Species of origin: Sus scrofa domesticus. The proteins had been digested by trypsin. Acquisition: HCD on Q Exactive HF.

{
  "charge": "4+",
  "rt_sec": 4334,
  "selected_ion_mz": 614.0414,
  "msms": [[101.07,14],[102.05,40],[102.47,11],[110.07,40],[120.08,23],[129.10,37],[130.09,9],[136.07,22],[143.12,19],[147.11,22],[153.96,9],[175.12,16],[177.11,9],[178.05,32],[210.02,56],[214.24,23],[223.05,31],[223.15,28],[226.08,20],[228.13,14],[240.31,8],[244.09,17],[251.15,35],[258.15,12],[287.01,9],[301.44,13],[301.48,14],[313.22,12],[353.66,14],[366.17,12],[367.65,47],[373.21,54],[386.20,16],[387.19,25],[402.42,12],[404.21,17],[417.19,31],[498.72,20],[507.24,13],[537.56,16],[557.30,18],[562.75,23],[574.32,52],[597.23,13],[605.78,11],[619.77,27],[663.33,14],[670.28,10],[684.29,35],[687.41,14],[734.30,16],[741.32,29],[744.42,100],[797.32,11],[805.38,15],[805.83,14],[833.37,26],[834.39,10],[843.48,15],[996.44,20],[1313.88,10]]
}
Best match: HIDC(cam)AHVYQNENEVGLGLQEK
Assignment confidence: near certain
Elemental formula: C104H161N31O36S
Mass error: -3.1 ppm
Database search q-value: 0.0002
Order taken from the database: H1-I2, C4-H6, G17-L18, Q19-E20
Explained peaks: Q immonium (101.07); E immonium (102.05); H immonium (110.07); y1-H2O (129.10); y1-NH3 (130.09); Y immonium (136.07); y1 (147.11); a2 (223.15); int NE-H2O (226.08); int GLG (228.13); int NE (244.09); b2 (251.15); y2-H2O (258.15); b3 (366.17); b6^2 (367.65); y3-H2O (386.20); y3-NH3 (387.19); y3 (404.21); b7^2 (417.19); b8^2 (498.72); b13^3 (537.56); y5-NH3 (557.30); b9^2 (562.75); y5 (574.32); b10^2 (619.77); b11^2 (684.29); y6 (687.41); b6 (734.30); b12^2 (741.32); y7 (744.42); b13-NH3^2 (797.32); a7 (805.38); b13^2 (805.83); b7 (833.37); y8 (843.48); b8 (996.44)